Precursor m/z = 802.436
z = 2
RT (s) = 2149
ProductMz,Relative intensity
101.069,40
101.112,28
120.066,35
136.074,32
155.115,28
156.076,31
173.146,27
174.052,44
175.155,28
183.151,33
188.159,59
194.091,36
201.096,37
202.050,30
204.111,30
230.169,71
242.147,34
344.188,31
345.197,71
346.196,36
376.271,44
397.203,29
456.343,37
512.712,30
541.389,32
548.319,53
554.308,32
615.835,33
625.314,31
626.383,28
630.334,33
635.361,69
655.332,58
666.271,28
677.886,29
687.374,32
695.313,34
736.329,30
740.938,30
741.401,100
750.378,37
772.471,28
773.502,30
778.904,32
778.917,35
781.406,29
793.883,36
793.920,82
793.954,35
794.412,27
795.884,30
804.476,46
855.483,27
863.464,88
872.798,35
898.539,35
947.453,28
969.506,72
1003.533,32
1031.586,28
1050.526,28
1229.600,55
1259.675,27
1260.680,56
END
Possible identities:
1. (tmt)-DPLADIDSGDK(tmt): 0.99
Elemental formula: C63[13C]8H116N14[15N]2O25
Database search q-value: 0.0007
Protein: magnesium chelatase (HaLaN_10172, A0A699Z482)
Position in protein: 63-73
Peaks accounted for: y1 376.271 | y3 548.319 | y4 635.361 | y5 750.378 | y6 863.464 | y10 1259.675 | y10²⁺ 630.334 | b1 345.197 | b4 626.383 | b5 741.401 | b7 969.506 | precursor-NH3²⁺ 793.920 | PLADID internal 625.314 | tag ion 230.169

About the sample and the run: The proteins underwent trypsin digestion.